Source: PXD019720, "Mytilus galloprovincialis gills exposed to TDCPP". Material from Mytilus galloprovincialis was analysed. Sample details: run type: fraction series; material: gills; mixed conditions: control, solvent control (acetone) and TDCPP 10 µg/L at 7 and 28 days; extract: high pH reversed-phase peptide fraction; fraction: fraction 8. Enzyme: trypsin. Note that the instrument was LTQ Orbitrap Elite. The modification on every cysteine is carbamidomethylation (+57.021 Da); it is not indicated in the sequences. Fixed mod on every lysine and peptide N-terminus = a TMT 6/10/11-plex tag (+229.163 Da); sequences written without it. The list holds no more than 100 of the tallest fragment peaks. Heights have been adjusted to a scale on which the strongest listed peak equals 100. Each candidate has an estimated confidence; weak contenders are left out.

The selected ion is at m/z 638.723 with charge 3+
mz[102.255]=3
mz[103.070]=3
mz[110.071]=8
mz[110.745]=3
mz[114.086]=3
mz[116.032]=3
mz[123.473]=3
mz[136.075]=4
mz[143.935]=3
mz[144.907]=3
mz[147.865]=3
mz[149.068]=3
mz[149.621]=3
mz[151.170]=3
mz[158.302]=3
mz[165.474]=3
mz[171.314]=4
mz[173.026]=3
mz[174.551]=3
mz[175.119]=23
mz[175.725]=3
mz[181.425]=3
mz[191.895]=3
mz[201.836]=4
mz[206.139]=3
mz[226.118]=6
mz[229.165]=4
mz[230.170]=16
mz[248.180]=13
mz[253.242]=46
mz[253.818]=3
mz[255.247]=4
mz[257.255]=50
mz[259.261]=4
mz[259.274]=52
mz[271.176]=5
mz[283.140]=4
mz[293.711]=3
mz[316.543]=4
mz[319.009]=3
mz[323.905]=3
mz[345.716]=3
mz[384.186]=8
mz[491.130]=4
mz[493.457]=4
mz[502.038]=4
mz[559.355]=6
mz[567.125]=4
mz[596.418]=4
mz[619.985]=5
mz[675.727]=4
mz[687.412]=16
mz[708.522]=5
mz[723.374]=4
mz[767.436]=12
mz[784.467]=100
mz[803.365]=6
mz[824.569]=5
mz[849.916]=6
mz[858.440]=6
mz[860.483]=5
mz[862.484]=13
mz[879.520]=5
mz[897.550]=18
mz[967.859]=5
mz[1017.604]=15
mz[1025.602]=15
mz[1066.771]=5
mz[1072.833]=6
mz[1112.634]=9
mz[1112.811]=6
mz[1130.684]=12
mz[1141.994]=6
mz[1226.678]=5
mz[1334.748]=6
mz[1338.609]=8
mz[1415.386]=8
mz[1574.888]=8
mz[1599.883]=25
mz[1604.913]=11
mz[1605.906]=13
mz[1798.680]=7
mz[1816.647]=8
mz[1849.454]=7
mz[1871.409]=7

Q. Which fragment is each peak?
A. y1 = 175.12 | y5 = 559.36 | y6 = 687.41 | y7 = 784.47 | y8 = 897.55 | y9 = 1025.60 | y10 = 1112.63 | y11 = 1226.68 | b5 = 1017.60 | b6 = 1130.68 | y2-NH3 = 271.18 | y7-NH3 = 767.44 | int PQG = 283.14 | int PQGT = 384.19 | tag ion = 230.17

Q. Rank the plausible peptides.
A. TKNSQIPQGTLIR 0.99

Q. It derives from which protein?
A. EF-hand domain-containing family member C2 (MGAL_10B086786, A0A8B6FB46), residues 132 to 144; number of other genes with the same peptide: 1.

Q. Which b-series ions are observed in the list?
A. b5 and b6.

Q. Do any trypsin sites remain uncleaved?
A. Number missed: 1, directly after K2.

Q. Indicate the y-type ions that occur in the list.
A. y1, y5, y6, y7, y8, y9, y10 and y11.